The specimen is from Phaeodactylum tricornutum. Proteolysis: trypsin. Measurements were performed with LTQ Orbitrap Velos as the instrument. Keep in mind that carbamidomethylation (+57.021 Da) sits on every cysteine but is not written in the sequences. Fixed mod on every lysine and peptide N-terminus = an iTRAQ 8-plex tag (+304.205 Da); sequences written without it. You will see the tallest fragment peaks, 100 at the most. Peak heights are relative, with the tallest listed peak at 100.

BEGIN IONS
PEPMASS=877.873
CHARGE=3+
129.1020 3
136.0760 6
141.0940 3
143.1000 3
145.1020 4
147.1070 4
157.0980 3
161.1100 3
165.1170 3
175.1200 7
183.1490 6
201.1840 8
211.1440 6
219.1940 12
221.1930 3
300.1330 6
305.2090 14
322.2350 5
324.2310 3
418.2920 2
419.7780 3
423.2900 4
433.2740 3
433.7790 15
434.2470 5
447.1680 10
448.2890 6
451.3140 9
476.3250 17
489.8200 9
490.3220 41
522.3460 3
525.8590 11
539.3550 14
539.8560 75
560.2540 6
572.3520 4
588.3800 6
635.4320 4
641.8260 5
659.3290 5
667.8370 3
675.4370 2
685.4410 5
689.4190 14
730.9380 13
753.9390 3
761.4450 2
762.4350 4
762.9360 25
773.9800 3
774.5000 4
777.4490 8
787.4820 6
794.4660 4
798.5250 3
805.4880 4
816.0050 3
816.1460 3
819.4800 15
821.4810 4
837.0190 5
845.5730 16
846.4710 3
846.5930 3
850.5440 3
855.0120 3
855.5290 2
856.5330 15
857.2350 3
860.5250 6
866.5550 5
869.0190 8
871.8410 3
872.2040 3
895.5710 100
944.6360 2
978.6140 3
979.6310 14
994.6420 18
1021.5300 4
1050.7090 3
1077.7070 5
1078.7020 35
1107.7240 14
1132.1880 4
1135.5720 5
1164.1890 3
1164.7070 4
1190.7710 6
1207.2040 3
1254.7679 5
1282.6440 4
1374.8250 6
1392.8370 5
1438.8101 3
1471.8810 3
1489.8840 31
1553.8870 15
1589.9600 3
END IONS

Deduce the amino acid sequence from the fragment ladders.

A precursor at m/z 877.873 with charge 3+ means a neutral mass of 2630.597 Da.

y ladder, starting at 19.018 for water plus a proton, read from the C-terminus:
y1 175.1200: +156.1022 = R
y ion 572.3520: +397.2320 = a gap that this step does not resolve
y ion 685.4410: +113.0890 = L/I
y ion 798.5250: +113.0840 = L/I
y ion 895.5710: +97.0460 = P
y ion 994.6420: +99.0710 = V
y ion 1107.7240: +113.0820 = L/I
y ion 1254.7679: +147.0439 = M(+15.99)
y ion 1553.8870: +299.1191 = a gap that this step does not resolve
From the final y ion to the whole peptide (MH+): 1077.72 = a gap that this step does not resolve

The b-ion series, read from the N-terminus, with a start of 1.007 (one proton):
b1 434.2470: +433.2397 = E with the terminal +304.21
b2 866.5550: +432.3080 = K(+304.21)
b3 979.6310: +113.0760 = L/I
b4 1078.7020: +99.0710 = V

Result: EKLV[299.1191]M[Oxidation]LVPLL[397.2320]R, incomplete where a mass is shown. L is written for L/I.

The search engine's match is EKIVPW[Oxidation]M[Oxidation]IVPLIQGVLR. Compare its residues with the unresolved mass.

299.1191 = PW[Oxidation] (calculated 299.127)
397.2320 = QGVL (calculated 397.233)
Total: 2630.581 Da calculated, 2630.597 Da from the precursor.

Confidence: high, 85%
Labelled peaks: y1 = 175.1200; y5 = 572.3520; y6 = 685.4410; y7 = 798.5250; y8 = 895.5710; y8^2+ = 448.2890; y9 = 994.6420; y10 = 1107.7240; y11 = 1254.7679; y13 = 1553.8870; y13^2+ = 777.4490; b1 = 434.2470; b2 = 866.5550; b2^2+ = 433.7790; b3 = 979.6310; b3^2+ = 490.3220; b4 = 1078.7020; b4^2+ = 539.8560; b5^2+ = 588.3800; b6^2+ = 689.4190; b7^2+ = 762.9360; b8^2+ = 819.4800; b9^2+ = 869.0190; y12-CH4SO = 1392.8370; y13-CH4SO = 1489.8840; b7-H2O^2+ = 753.9390; b15-NH3^2+ = 1164.1890; a4 = 1050.7090; precursor-CH4SO^3+ = 856.5330; precursor-NH3^3+ = 872.2040; int(GV-CO) = 129.1020; int(GV) = 157.0980; int(PL-CO) = 183.1490; int(PL) = 211.1440; int(PW[Oxidation]) = 300.1330; int(PW[Oxidation]M[Oxidation]) = 447.1680; int(PW[Oxidation]M[Oxidation]I) = 560.2540